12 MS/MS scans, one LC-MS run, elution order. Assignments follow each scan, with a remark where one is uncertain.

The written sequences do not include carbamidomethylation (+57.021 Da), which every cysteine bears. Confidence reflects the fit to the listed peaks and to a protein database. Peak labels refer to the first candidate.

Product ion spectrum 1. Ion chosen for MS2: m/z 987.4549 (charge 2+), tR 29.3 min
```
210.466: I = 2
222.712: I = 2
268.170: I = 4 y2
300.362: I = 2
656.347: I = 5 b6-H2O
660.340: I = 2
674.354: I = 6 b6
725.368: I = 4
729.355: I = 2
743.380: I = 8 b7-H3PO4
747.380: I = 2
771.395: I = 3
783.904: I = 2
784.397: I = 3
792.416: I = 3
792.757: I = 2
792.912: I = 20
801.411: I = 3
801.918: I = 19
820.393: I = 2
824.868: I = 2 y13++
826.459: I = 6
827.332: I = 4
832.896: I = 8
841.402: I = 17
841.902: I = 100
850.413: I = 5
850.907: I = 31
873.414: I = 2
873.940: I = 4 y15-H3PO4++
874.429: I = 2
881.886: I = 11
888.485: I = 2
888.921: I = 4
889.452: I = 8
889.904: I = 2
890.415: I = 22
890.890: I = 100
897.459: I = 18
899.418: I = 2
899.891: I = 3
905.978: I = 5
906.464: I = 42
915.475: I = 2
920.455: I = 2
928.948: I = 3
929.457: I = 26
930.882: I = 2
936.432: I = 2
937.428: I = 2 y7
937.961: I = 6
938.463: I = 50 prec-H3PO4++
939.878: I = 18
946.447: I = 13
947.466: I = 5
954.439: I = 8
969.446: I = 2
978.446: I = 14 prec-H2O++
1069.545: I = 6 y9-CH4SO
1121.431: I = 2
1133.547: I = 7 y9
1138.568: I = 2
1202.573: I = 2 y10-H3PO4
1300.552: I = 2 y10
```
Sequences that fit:
1. EPVR[+6.0201]ADS[+79.9663]PVHM[+15.9949]EQQSR[+6.0201] | 0.85
2. anything else | 0.15

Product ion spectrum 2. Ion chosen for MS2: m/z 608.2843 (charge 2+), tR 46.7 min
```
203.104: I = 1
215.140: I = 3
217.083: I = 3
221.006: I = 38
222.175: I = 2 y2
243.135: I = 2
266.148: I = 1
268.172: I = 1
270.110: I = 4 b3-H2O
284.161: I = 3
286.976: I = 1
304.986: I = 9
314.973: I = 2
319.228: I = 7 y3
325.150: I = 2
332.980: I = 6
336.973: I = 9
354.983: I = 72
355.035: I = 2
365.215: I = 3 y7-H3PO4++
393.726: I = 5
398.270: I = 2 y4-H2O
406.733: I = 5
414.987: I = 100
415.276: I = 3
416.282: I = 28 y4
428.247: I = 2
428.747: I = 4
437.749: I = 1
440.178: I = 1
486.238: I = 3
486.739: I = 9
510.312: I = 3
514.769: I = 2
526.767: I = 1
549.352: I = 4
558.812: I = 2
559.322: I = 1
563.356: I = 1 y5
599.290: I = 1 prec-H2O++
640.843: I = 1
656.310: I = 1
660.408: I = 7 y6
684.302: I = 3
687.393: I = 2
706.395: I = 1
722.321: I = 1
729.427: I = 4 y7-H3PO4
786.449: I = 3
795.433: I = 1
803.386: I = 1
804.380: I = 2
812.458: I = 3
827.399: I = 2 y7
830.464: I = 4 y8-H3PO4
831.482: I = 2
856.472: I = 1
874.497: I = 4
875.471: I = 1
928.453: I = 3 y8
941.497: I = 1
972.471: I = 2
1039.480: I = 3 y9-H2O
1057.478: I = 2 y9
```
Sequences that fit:
1. ASETS[+79.9663]PFPPAK[+4.0251] | 0.99

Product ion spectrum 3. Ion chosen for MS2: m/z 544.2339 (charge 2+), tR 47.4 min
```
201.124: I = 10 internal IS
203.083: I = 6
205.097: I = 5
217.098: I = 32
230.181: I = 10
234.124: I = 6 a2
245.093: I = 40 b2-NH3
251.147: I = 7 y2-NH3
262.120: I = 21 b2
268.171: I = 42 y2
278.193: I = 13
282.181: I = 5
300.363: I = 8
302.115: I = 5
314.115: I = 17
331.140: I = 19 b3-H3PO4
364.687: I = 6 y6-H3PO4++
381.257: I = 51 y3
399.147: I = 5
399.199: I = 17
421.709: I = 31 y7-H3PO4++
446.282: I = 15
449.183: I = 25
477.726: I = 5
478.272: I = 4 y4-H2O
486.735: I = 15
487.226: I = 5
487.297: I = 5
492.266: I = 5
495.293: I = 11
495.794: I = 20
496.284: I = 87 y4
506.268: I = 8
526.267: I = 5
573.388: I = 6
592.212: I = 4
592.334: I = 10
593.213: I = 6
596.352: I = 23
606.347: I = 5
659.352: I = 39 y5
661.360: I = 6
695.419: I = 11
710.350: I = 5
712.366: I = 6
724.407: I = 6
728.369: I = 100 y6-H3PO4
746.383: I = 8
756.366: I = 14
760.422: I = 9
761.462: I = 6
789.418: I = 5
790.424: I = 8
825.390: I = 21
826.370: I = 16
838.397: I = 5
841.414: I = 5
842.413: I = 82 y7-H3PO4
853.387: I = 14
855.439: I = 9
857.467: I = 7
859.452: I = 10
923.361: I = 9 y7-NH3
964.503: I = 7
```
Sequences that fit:
1. FNS[+79.9663]YDISR[+6.0201] | 0.99

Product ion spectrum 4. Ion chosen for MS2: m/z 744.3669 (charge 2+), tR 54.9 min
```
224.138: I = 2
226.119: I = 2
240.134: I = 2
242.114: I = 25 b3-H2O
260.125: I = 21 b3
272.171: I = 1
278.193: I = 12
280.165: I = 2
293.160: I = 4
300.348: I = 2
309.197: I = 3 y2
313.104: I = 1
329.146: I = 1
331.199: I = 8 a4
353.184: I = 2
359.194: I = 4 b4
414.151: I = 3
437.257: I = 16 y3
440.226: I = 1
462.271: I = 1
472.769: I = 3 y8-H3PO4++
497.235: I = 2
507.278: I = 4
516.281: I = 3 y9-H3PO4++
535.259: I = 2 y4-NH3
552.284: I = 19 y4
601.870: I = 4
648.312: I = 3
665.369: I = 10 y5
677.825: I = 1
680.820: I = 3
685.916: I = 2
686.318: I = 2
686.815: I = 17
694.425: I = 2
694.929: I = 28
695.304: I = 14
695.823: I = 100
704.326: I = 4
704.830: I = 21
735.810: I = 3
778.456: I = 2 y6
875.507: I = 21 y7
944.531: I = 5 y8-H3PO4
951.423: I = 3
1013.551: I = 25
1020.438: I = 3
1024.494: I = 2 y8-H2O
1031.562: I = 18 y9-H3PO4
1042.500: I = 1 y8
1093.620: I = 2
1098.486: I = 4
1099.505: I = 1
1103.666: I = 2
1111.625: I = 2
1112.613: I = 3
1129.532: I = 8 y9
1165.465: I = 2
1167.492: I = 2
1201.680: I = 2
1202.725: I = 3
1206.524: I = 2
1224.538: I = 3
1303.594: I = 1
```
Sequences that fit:
1. TSAVSS[+79.9663]PLLDQQR[+6.0201] | 0.99

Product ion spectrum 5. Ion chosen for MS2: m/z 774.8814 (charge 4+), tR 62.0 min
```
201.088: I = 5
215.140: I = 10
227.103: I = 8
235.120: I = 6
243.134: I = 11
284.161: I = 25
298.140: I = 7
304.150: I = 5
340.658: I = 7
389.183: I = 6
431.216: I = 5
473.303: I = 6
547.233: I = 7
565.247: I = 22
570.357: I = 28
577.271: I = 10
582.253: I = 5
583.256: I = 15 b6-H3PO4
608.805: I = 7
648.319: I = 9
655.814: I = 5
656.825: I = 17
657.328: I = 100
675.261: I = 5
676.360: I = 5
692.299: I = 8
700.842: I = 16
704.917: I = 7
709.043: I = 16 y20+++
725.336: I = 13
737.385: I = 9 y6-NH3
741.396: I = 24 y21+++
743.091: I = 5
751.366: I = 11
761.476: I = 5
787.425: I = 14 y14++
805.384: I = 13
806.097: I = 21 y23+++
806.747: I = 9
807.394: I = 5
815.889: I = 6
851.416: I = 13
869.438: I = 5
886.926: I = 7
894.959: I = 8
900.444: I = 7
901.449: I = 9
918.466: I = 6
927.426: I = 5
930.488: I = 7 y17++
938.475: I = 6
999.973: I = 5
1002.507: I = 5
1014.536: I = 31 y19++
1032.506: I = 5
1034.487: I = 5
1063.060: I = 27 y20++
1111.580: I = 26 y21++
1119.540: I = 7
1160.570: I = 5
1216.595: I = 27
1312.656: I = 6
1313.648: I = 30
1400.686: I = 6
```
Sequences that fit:
1. ST[+79.9663]PPSMPPPPPAASQGATR[+6.0201]PPSFTPHTHR[+6.0201] | 0.45
2. S[+79.9663]TPPSMPPPPPAASQGATR[+6.0201]PPSFTPHTHR[+6.0201] | 0.25
3. STPPS[+79.9663]MPPPPPAASQGATR[+6.0201]PPSFTPHTHR[+6.0201] | 0.20

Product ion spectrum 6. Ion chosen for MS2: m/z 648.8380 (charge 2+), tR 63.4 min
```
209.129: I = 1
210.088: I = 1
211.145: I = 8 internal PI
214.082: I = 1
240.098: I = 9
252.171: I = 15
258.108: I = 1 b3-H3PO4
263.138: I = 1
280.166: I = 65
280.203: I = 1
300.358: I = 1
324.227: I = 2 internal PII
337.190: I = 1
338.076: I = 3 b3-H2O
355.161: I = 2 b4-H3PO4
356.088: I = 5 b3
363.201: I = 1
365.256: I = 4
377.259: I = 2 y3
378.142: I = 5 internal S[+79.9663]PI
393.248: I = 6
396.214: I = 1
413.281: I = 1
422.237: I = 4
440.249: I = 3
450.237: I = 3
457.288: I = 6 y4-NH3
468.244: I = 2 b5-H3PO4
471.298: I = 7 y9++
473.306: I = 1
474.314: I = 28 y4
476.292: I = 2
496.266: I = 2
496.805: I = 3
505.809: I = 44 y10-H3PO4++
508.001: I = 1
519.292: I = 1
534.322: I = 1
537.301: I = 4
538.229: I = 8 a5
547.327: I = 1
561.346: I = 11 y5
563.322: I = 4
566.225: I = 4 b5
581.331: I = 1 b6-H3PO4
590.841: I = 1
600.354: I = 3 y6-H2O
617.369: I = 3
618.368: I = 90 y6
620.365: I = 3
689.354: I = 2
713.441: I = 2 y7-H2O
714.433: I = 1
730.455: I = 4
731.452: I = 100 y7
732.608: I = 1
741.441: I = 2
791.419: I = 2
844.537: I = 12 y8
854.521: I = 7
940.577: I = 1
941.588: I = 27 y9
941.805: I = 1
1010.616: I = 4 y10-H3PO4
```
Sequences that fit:
1. STS[+79.9663]PIIGSPPVR[+6.0201] | 0.95

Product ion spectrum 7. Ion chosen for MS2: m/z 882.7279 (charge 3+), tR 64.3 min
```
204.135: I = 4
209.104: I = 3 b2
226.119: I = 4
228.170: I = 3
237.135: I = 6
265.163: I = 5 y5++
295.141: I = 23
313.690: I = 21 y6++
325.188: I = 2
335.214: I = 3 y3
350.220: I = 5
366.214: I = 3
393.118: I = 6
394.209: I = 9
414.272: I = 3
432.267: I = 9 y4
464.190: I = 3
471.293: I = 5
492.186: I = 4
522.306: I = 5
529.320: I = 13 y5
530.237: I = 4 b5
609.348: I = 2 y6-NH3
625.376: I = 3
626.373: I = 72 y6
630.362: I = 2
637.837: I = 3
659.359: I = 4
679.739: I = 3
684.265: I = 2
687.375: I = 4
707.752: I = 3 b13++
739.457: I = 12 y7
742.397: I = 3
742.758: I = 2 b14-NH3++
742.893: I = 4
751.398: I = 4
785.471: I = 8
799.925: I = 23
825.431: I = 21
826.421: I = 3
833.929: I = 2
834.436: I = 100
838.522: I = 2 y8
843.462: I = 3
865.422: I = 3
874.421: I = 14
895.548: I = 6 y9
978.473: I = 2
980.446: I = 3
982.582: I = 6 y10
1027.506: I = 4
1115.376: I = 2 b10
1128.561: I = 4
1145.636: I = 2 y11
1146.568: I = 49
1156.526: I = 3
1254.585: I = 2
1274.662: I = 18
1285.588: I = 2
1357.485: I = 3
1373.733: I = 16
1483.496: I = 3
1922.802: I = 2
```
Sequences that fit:
1. HAASYS[+79.9663]SDSENQGSYSGVIPPPPGR[+6.0201] | 0.30
2. HAASYSS[+79.9663]DSENQGSYSGVIPPPPGR[+6.0201] | 0.30
3. HAASYSSDS[+79.9663]ENQGSYSGVIPPPPGR[+6.0201] | 0.25
4. HAASY[+79.9663]SSDSENQGSYSGVIPPPPGR[+6.0201] | 0.05

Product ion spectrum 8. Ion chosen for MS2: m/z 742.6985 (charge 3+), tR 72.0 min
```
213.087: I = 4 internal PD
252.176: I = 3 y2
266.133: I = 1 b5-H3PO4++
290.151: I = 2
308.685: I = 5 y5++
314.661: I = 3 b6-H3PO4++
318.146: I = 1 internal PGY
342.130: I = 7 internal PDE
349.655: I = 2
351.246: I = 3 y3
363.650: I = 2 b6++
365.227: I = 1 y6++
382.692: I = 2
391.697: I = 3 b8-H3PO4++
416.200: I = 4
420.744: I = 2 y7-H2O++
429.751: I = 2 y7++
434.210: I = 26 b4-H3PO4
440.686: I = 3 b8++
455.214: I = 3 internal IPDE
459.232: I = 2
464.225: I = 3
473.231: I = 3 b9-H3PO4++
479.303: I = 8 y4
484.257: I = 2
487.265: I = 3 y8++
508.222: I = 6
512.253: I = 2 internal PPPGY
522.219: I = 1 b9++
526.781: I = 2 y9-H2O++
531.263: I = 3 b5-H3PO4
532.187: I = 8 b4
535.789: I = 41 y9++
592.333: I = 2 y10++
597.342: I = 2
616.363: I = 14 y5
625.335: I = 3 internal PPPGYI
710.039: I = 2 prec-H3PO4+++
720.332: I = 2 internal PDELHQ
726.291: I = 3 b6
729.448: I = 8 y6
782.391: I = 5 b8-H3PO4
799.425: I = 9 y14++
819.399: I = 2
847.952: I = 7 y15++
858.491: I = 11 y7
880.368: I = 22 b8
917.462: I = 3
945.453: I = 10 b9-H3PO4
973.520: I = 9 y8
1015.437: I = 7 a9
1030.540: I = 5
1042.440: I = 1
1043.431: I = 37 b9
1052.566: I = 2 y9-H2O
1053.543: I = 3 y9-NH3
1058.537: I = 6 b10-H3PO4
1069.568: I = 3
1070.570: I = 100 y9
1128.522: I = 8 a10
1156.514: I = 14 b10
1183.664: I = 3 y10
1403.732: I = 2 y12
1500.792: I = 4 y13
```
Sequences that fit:
1. DR[+6.0201]SS[+79.9663]PPPGYIPDELHQVAR[+6.0201] | 0.80
2. DR[+6.0201]S[+79.9663]SPPPGYIPDELHQVAR[+6.0201] | 0.15

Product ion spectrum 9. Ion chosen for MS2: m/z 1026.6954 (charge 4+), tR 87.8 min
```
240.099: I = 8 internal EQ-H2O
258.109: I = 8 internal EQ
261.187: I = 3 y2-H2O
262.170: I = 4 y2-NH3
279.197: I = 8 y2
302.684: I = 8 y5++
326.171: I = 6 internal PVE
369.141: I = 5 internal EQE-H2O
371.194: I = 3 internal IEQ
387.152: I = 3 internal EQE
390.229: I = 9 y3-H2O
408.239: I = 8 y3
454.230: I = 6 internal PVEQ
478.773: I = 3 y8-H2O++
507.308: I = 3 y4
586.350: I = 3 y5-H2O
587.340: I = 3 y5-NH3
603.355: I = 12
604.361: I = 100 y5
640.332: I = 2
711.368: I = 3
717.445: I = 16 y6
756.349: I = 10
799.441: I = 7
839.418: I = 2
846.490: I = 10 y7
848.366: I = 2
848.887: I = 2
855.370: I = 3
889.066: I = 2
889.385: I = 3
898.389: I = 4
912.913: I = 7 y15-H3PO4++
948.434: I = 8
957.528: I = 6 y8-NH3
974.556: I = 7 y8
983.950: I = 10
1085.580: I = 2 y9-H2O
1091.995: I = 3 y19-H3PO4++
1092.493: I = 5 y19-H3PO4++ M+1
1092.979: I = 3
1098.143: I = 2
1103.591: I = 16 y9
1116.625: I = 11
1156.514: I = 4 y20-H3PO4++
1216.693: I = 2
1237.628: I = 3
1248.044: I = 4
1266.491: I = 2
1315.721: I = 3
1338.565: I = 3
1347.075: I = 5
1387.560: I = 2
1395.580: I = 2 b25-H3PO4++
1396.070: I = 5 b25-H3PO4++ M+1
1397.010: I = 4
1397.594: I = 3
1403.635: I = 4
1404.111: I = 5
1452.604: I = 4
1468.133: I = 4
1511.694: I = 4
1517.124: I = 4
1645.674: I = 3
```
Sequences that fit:
1. LK[+4.0251]NGFPHPEPDCNPSEAASEES[+79.9663]NS[+79.9663]EIEQEIPVEQK[+4.0251] | 0.50
2. LK[+4.0251]NGFPHPEPDCNPSEAAS[+79.9663]EES[+79.9663]NSEIEQEIPVEQK[+4.0251] | 0.20
3. LK[+4.0251]NGFPHPEPDCNPSEAAS[+79.9663]EESNS[+79.9663]EIEQEIPVEQK[+4.0251] | 0.10
4. anything else | 0.20

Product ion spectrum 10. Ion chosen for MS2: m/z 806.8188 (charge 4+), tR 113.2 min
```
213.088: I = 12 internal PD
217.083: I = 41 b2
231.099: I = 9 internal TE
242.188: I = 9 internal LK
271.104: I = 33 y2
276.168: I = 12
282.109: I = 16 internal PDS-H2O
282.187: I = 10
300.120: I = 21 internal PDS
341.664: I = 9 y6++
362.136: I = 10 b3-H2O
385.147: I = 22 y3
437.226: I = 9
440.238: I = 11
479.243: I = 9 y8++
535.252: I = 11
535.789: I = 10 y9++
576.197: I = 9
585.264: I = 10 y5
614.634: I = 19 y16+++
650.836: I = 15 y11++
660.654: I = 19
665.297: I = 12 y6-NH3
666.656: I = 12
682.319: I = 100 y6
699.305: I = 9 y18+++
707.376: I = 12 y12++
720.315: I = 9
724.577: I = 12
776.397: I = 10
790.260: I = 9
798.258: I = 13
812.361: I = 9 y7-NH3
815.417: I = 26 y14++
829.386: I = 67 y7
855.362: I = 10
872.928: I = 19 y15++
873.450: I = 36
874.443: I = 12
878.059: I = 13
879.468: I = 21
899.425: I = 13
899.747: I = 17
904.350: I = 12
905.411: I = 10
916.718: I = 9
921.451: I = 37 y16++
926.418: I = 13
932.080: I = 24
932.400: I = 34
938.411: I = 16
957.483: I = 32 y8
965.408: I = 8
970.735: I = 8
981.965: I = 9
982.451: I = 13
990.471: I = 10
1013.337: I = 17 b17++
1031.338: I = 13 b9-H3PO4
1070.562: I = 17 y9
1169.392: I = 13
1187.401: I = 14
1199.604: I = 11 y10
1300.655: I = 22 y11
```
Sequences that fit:
1. DTYSDRS[+79.9663]GS[+79.9663]SS[+79.9663]PDSEITELKFPSINHD | 0.20
2. DTYS[+79.9663]DRSGS[+79.9663]SS[+79.9663]PDSEITELKFPSINHD | 0.20
3. DTYS[+79.9663]DRS[+79.9663]GSSS[+79.9663]PDSEITELKFPSINHD | 0.20
4. DTYSDRSGS[+79.9663]S[+79.9663]S[+79.9663]PDSEITELKFPSINHD | 0.05
5. anything else | 0.35

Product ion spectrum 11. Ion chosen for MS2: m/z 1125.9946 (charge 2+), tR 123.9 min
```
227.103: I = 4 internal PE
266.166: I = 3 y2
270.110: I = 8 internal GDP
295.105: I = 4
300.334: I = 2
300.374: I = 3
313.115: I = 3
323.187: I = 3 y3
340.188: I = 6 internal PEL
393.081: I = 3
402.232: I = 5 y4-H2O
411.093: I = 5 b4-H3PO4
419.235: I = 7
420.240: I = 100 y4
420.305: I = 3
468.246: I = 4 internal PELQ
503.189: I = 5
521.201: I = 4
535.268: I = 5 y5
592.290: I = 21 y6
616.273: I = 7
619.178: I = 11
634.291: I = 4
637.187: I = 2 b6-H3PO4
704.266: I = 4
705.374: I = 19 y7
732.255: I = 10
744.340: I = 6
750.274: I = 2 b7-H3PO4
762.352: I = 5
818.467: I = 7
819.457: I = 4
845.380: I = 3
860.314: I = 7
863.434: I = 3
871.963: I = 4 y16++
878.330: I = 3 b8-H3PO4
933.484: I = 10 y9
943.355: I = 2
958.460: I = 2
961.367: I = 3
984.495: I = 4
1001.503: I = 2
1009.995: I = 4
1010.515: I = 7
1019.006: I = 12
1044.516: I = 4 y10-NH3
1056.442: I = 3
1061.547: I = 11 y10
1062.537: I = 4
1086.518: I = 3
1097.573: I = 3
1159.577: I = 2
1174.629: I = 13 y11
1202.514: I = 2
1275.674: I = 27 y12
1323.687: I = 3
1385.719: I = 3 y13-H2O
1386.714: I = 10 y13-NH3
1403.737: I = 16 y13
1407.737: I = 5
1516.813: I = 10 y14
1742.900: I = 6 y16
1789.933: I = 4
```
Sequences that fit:
1. SS[+79.9663]SS[+79.9663]PELQTLQDILGDPGDK[+4.0251] | 0.35
2. SSS[+79.9663]S[+79.9663]PELQTLQDILGDPGDK[+4.0251] | 0.25
3. S[+79.9663]SSS[+79.9663]PELQTLQDILGDPGDK[+4.0251] | 0.20
4. SS[+79.9663]S[+79.9663]SPELQTLQDILGDPGDK[+4.0251] | 0.10

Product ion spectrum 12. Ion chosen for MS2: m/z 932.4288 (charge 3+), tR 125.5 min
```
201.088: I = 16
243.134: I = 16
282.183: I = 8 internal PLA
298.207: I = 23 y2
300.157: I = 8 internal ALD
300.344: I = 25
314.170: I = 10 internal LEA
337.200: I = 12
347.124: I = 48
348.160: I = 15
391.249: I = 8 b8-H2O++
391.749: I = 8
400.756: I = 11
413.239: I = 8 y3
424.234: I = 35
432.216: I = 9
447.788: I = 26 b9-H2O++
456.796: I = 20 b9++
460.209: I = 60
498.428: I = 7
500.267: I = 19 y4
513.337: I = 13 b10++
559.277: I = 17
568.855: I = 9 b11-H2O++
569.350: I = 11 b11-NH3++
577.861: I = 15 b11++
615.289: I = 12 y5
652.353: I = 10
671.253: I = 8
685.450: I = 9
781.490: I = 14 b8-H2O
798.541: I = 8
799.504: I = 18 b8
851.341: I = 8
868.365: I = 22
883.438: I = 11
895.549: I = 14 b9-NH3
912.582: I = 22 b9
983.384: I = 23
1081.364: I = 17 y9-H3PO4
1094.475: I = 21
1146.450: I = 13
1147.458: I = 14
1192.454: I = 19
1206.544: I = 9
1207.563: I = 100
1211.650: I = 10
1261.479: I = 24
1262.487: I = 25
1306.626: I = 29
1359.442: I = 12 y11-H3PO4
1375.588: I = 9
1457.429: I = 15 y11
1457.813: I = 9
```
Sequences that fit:
1. QVK[+4.0251]PLAASLLEALDYDS[+79.9663]S[+79.9663]DDSDFK[+4.0251] | 0.85
2. anything else | 0.15

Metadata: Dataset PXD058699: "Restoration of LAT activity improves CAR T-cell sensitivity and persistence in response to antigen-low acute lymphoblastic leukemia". The sample was prepared from Homo sapiens. Conditions of this sample: strain: Jurkat (CD22BBz CAR clone) co-incubated with NALM6; material: cells; time: 15 min co-incubation; extract: phosphopeptides (TiO2 and Fe-NTA enrichment); fraction: high pH fraction 11. Enzymatic digestion was performed using trypsin. MS/MS on Q Exactive HF-X, fragmentation by HCD.